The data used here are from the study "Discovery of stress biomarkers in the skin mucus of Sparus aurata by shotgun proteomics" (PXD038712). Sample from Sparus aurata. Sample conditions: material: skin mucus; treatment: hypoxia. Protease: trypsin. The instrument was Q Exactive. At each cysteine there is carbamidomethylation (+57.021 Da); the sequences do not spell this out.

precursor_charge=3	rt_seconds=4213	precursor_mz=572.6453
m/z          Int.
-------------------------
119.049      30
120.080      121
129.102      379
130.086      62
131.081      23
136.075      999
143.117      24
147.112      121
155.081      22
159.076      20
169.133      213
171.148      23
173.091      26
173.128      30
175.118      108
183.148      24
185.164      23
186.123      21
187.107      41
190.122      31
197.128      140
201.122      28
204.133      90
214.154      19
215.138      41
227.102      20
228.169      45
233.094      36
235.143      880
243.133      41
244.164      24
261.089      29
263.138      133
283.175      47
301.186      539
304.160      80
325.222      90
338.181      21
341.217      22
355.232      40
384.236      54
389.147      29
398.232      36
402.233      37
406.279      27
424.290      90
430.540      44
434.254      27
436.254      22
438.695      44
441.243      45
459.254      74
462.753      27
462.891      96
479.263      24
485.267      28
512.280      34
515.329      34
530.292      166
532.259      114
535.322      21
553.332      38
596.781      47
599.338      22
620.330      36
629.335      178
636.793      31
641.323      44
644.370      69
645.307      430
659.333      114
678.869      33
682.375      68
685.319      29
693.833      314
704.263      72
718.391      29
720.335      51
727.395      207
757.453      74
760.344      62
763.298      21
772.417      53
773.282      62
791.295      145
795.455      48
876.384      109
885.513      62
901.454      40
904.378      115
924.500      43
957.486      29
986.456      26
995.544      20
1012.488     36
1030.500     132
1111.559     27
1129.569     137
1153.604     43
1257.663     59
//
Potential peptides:
* YVPVKVEELEAGTPGK - confident
Molecular formula: C78H126N18O25 | Mass error: -0.0 ppm | Bonds covered: 14 of 15 | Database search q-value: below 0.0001 | Taxon: Sparus aurata | Measured neutral mass: 1714.914 Da
Fragment ions:
* 129.10 = y1-H2O
* 130.09 = y1-NH3
* 131.08 = int(GT-CO)
* 136.08 = imm(Y)
* 147.11 = y1
* 155.08 = int(PG)
* 159.08 = int(GT)
* 169.13 = int(VP-CO)
* 186.12 = y2-H2O
* 187.11 = y2-NH3
* 197.13 = int(VP)
* 204.13 = y2
* 215.14 = int(EL-CO)
* 228.17 = int(VK)
* 235.14 = a2
* 243.13 = int(EL)
* 263.14 = b2
* 283.18 = y3-H2O
* 301.19 = y3
* 325.22 = int(PVK)
* 402.23 = y4
* 424.29 = int(VPVK)
* 441.24 = b4-H2O
* 459.25 = b4
* 485.27 = y14+++
* 512.28 = y6-H2O
* 530.29 = y6
* 553.33 = int(PVKVE)
* 620.33 = b11-H2O++
* 629.34 = b11++
* 641.32 = y7-H2O
* 659.33 = y7
* 678.87 = y13++
* 682.38 = int(PVKVEE)
* 718.39 = y14-H2O++
* 727.40 = y14++
* 772.42 = y8
* 901.45 = y9
* 1012.49 = y10-H2O
* 1030.50 = y10
* 1111.56 = y11-H2O
* 1129.57 = y11
* 1257.66 = b11
Another precursor seems to contribute: MGERDDSLPPEFRPTEEER, charge 4, m/z 573.27; its peaks: y1 175.12, y2 304.16, b6 704.26, y6 760.34, b7 791.30, b8 904.38